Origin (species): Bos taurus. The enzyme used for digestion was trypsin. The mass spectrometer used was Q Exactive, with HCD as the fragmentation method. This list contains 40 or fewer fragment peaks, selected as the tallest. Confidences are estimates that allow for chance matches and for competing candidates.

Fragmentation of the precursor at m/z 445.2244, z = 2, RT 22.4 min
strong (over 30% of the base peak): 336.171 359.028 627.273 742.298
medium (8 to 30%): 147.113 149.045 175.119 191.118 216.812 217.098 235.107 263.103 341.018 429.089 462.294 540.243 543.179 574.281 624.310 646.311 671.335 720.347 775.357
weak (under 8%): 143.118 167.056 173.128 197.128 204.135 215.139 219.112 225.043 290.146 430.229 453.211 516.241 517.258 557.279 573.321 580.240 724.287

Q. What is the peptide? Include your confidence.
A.
  FAPGSPEGK (0.99)

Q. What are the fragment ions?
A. {"336.171": "y7++", "671.335": "y7", "191.118": "a2", "574.281": "y6", "147.113": "y1", "219.112": "b2", "204.135": "y2", "430.229": "y4", "557.279": "b6", "517.258": "y5"}
Looks chimeric with: FDSSYDR [z=2] - y1 175.119, b2 263.103, y2 290.146, y3 453.211, y4 540.243, y5 627.273, y6 742.298